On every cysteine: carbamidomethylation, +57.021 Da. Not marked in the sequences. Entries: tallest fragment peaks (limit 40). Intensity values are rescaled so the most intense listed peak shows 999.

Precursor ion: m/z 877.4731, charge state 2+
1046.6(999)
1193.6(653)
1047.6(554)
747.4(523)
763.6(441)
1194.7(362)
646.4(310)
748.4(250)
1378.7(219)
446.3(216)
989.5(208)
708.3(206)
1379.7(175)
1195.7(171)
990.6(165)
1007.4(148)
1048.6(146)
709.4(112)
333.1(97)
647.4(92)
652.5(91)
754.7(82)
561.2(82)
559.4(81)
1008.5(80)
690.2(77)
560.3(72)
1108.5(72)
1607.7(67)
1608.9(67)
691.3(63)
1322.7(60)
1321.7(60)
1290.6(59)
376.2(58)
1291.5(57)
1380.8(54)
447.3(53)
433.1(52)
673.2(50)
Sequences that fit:
* DLFGQFGEITSLSLVK [0.99]
Molecular formula: C81H128N18O25
Calculated monoisotopic mass: 1752.9298 Da
Precursor mass error: +1.1 ppm
Share of listed intensity explained: 89%
Cleavages seen: 11 of 15
Protein: Polyadenylate-binding protein, cytoplasmic and nuclear (pab1, P31209)
Protein positions: 279-294
Precursor neutral mass: 1752.932 Da
Order not shown by the fragments: D1-L2, E8-I9, S13-V15
Fragment ions: 376.2 (b3), 433.1 (b4), 446.3 (y4), 447.3 (y4 isotope), 559.4 (y5), 561.2 (b5), 646.4 (y6), 647.4 (y6 isotope), 652.5 (y12-H2O++), 690.2 (b6-H2O), 708.3 (b6), 709.4 (b6 isotope), 747.4 (y7), 748.4 (y7 isotope), 763.6 (y14++), 989.5 (y9), 990.6 (y9 isotope), 1007.4 (b9), 1008.5 (b9 isotope), 1046.6 (y10), 1047.6 (y10 isotope), 1108.5 (b10), 1193.6 (y11), 1194.7 (y11 isotope), 1290.6 (b12-H2O), 1321.7 (y12), 1322.7 (y12 isotope), 1378.7 (y13), 1379.7 (y13 isotope), 1607.7 (b15), 1608.9 (b15 isotope)

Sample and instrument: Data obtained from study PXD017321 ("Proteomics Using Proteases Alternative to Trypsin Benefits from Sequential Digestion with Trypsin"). Organism of origin: Schizosaccharomyces pombe OY26. The sample: strain: oy26; material: whole cell lysate; extract: in-gel digest with AspN. enzyme=Asp-N. The instrument was LTQ Orbitrap Elite, and the fragmentation method was CID. Fragment masses are of low resolution, good to about 0.5 m/z.